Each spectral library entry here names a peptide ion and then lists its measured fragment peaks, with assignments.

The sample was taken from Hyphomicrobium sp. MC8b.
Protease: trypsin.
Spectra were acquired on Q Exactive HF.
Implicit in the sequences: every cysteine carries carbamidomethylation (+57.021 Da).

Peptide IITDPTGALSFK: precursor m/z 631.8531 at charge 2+
104.05	3	?
110.07	14	?
112.09	3	?
120.08	19	F immonium
129.10	26	y1-H2O
130.09	4	y1-NH3
136.08	12	?
143.12	4	?
147.11	17	y1
155.12	2	?
158.09	3	?
169.13	4	?
171.08	3	?
171.11	4	internal-PT-CO
175.12	14	?
183.15	4	?
185.16	21	?
197.13	5	internal-IT-H2O
199.11	4	internal-PT
199.18	100	a2
201.12	2	internal-LS
212.10	2	internal-TGA-H2O
213.16	7	?
215.14	3	internal-IT
217.08	4	internal-TD
227.18	26	b2
230.12	3	internal-TGA
242.15	3	internal-GAL
254.15	3	?
256.13	3	internal-PTG
294.18	4	y2
327.17	10	internal-PTGA
343.23	9	?
381.22	13	y3
410.73	3	y8²⁺
416.26	2	?
440.25	8	internal-PTGAL
494.30	7	y4
509.27	3	?
525.23	3	?
527.28	2	internal-PTGALS
540.26	3	?
543.25	10	?
565.34	4	y5
622.35	14	y6
656.33	8	?
723.40	8	y7
728.43	9	?
733.38	3	?
802.45	4	y8-H2O
809.40	3	?
820.46	57	y8
840.42	2	?
925.51	3	?
935.48	4	y9
936.50	3	?
953.48	3	?
1018.52	3	y10-H2O
1036.54	15	y10
ID confidence: 0.99

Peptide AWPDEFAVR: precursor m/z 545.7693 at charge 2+
82.07	8	?
84.04	10	E-H2O immonium
84.08	36	?
86.10	34	?
99.06	30	?
101.07	13	?
104.05	15	?
110.07	4	?
120.08	25	F immonium
127.09	100	?
129.10	38	?
130.07	3	?
130.09	12	?
132.08	21	?
136.08	15	?
141.10	42	?
147.11	11	?
157.13	12	?
158.10	4	?
159.09	10	W immonium
169.08	3	?
169.10	53	?
170.06	6	?
175.09	63	?
175.12	24	y1
177.09	9	?
185.09	8	?
185.13	11	?
186.12	4	?
187.09	48	?
187.10	3	?
200.14	9	?
203.08	39	?
203.12	11	?
204.13	16	?
205.08	8	?
213.09	17	?
226.12	9	?
228.13	4	?
230.13	26	a2
240.13	10	?
244.09	17	?
258.12	10	b2
272.17	8	?
275.17	11	?
282.18	8	?
305.13	3	?
342.13	10	internal-PDE
343.16	4	?
345.22	6	y3
397.21	8	?
406.21	7	?
485.31	8	?
492.30	20	y4
526.27	3	?
535.26	4	?
560.24	4	internal-PDEFA
603.32	3	y5-H2O
621.34	35	y5
664.35	3	?
734.38	4	?
735.39	9	?
736.36	34	y6
833.42	51	y7
ID confidence: 0.99

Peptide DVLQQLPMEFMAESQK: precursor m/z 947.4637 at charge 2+
131.12	9	?
136.08	100	?
147.11	16	y1
171.11	4	?
175.12	11	?
183.15	9	?
186.09	5	?
187.11	37	a2
197.13	9	?
199.11	9	?
207.11	36	?
215.10	53	b2
216.10	9	?
227.10	4	?
229.10	5	?
235.11	11	?
239.11	13	?
240.10	20	?
242.15	49	?
244.16	4	?
248.16	9	?
257.12	32	?
258.15	8	y2-NH3
283.17	5	?
328.19	31	b3
345.21	46	?
353.18	16	?
358.14	28	internal-PME
362.20	18	y3
370.21	30	internal-LQQ
398.24	10	?
456.25	17	b4
460.24	9	?
468.21	8	?
491.25	16	y4
505.21	20	internal-PMEF
562.28	31	y5
584.31	15	b5
587.34	10	?
636.25	10	internal-PMEFM
693.32	21	y6
697.39	5	b6
707.29	12	internal-PMEFMA
729.41	10	?
836.33	13	?
840.39	15	y7
898.52	12	?
944.50	9	?
969.43	12	y8
1051.42	4	?
1179.52	9	y10-H2O
1180.49	10	y10-NH3
1197.53	99	y10
1243.59	9	?
1244.61	12	?
1245.59	5	?
1310.61	19	y11
1342.64	5	?
1343.67	10	?
1421.63	5	y12-NH3
1467.69	9	?
1468.67	12	?
1490.72	10	?
1637.80	4	?
ID confidence: 0.90

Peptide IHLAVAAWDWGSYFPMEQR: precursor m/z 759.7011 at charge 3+
157.13	8	internal-LA-CO
159.09	100	W immonium
166.06	6	?
170.06	9	?
173.09	12	?
175.12	15	y1
185.13	9	internal-LA
187.09	11	?
201.09	32	?
201.11	8	internal-PM-CO
223.11	4	?
223.16	7	a2
229.10	7	internal-PM
234.12	7	?
244.11	9	internal-WG
251.15	32	b2
274.12	7	internal-WD-CO
274.19	8	?
283.14	6	?
285.09	8	?
290.11	3	?
300.15	11	?
302.11	12	internal-WD
303.18	31	y2
322.19	7	internal-HLA
330.66	12	y5²⁺
344.13	7	?
350.18	7	?
358.14	3	internal-PME
364.23	22	b3
402.28	30	?
421.26	8	internal-HLAV
435.27	20	b4
492.29	8	?
506.34	4	?
534.34	17	b5
542.31	13	?
557.30	9	?
563.25	13	y4
605.38	15	b6
643.29	11	y5-NH3
660.31	85	y5
668.37	3	?
676.42	23	b7
685.40	55	?
790.36	4	y6-NH3
807.38	45	y6
862.48	9	b8
900.43	4	?
933.45	9	?
970.45	20	y7
977.53	18	b9
978.52	7	?
1028.52	38	?
1057.47	20	y8
1096.49	7	y9-H2O
1114.50	33	y9
1119.51	4	?
1127.57	3	?
1134.57	3	?
1135.59	7	?
1233.63	3	?
1234.65	4	?
1300.57	7	y10
ID confidence: 0.99

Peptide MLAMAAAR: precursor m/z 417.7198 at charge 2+
61.01	4	?
70.07	26	?
72.08	9	?
84.08	16	?
86.10	70	L/I immonium
87.08	4	?
88.04	4	?
102.06	3	?
104.05	64	M immonium
110.07	22	?
112.09	12	R-NH3 immonium
114.07	3	?
115.09	10	internal-AA-CO
116.07	8	?
120.08	11	?
127.09	3	?
129.10	8	?
130.07	13	?
133.10	3	?
141.10	4	?
143.08	10	internal-AA
143.12	14	?
155.12	4	?
157.13	4	internal-LA-CO
158.09	31	y1-NH3
159.08	3	?
169.13	3	?
171.11	4	?
172.12	55	?
175.09	9	internal-AM-CO
175.12	100	y1
183.11	5	?
185.13	3	internal-LA
197.13	5	?
200.14	19	?
201.12	3	?
203.09	12	internal-AM
209.10	4	?
215.14	10	?
217.14	98	a2
217.16	4	?
229.13	11	y2-NH3
235.12	3	?
245.13	22	b2
246.16	3	y2
271.18	3	?
274.12	12	internal-AMA
287.15	2	y6-NH3²⁺
288.20	41	?
300.17	10	y3-NH3
304.18	3	?
316.17	7	b3
345.16	8	internal-AMAA
361.20	4	?
382.21	4	?
388.23	19	y4
399.24	14	?
476.26	3	?
477.27	3	?
519.27	23	y5
590.31	57	y6
605.31	3	?
606.31	5	?
703.39	9	y7
ID confidence: 0.99

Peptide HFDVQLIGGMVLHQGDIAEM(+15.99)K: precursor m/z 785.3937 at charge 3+
175.12	63	?
183.11	20	?
185.13	19	?
185.16	12	?
187.14	14	?
193.10	83	?
197.13	19	?
199.18	38	?
200.14	14	?
211.14	12	?
212.12	14	?
212.96	14	?
212.98	27	?
213.09	17	?
215.10	19	?
215.14	14	?
221.09	21	?
226.12	12	?
227.17	14	?
228.13	40	internal-IGG
230.15	39	y2-CH4SO
244.17	14	?
251.15	14	?
257.14	76	a2
266.12	15	?
272.16	12	?
285.13	100	b2
286.14	15	internal-GDI
288.08	14	?
294.15	50	y2
301.19	11	?
311.17	20	?
321.19	20	?
343.16	23	internal-DVQ
371.19	13	?
382.15	23	b3-H2O
400.16	41	b3
499.23	18	b4
627.29	52	b5
715.36	18	b13-H2O²⁺
740.37	60	b6
751.33	13	?
826.39	14	?
843.42	14	y8-CH4SO
874.43	15	b16²⁺
967.49	39	b9
980.48	36	?
981.47	14	?
1022.50	14	b19-NH3²⁺
1098.53	38	b10
1140.57	15	?
1141.58	39	?
1229.60	17	?
1310.69	14	b12
1365.65	16	?
1437.69	16	?
ID confidence: 0.99